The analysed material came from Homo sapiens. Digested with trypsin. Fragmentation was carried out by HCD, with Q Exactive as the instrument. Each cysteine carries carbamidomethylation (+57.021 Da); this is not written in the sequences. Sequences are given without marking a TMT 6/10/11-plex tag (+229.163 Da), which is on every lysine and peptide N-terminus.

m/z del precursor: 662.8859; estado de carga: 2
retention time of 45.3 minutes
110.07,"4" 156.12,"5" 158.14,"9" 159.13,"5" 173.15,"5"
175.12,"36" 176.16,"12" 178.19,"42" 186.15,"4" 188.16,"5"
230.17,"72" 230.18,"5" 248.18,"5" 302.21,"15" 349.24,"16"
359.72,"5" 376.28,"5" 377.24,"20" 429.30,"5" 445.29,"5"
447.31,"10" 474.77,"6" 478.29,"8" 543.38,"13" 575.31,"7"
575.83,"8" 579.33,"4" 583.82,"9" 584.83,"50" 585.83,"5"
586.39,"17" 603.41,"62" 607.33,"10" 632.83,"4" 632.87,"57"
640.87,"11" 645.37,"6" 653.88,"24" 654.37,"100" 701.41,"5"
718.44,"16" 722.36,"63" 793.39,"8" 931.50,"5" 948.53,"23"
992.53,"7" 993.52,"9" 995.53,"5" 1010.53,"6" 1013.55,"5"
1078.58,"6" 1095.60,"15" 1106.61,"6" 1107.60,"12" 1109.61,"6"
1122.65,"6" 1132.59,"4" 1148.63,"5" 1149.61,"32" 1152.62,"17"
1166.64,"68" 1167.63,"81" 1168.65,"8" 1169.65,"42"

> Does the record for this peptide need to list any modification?
No modification to report.

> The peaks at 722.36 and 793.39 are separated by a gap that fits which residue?
A gap of 71.03 fits alanine (A), residue mass 71.04.

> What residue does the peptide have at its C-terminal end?
Arginine, symbol R.

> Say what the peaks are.
y1 +R at 175.12 | y3 +AK at 603.41 | y4 +D at 718.44 | y4^2+ at 359.72 | y6 +TE at 948.53 | y6^2+ at 474.77 | b1 +F at 377.24 | b2 +T at 478.29 | b3 +E at 607.33 | b4 +D at 722.36 | b5 +A at 793.39 | b6^2+ +K at 575.83 | y3-17 at 586.39 | y4-17 at 701.41 | y6-17 at 931.50 | a1 at 349.24 | a3 at 579.33 | parent-18^2+ at 653.88 | parent-17^2+ at 654.37 | whole tag at 230.17

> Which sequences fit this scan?
FTEDAKR (confident, 98%)

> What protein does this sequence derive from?
Alpha-1-antichymotrypsin (SERPINA3, P01011), residues 153 to 159.

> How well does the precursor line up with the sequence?
Referenced to the computed m/z of 662.8849, the error is +1.5 ppm.

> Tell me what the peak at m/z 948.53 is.
The peak at m/z 948.53 belongs to y6, i.e. the last 6 residues (TEDAKR), charge 1+.

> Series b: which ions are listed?
b1, b2, b3, b4, b5 and b6.